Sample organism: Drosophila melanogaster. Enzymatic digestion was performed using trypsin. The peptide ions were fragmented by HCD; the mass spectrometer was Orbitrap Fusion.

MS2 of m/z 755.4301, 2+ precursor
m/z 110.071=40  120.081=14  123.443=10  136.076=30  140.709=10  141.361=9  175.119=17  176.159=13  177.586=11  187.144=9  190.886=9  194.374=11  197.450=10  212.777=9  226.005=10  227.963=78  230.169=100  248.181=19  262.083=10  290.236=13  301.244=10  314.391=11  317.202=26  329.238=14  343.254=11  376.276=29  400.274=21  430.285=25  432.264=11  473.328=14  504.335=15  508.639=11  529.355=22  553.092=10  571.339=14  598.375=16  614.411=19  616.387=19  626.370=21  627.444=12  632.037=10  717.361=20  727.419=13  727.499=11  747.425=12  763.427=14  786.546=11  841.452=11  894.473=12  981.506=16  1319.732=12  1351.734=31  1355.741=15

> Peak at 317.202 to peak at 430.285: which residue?
The difference is 113.083, which corresponds to leucine or isoleucine (L/I), residue mass 113.084.

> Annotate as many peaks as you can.
mz,ion
376.276,y_1 +K[TMT6plex]
504.335,y_2 +Q
763.427,y_4 +MQ
894.473,y_5 +M
981.506,y_6 +S
317.202,b_1 +[TMT6plex]-S
430.285,b_2 +L
529.355,b_3 +V
616.387,b_4 +S
747.425,b_5 +M
598.375,b_4-H2O
230.169,cleaved tag

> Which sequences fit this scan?
[TMT6plex]-SLVSMMQQK[TMT6plex]
Estimated probability: 99%

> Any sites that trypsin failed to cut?
The peptide contains none.

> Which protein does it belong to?
Serine protease inhibitor 88Ea (Spn88Ea, Q9VFC2), residues 226 to 234.

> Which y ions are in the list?
y1, y2, y4, y5 and y6.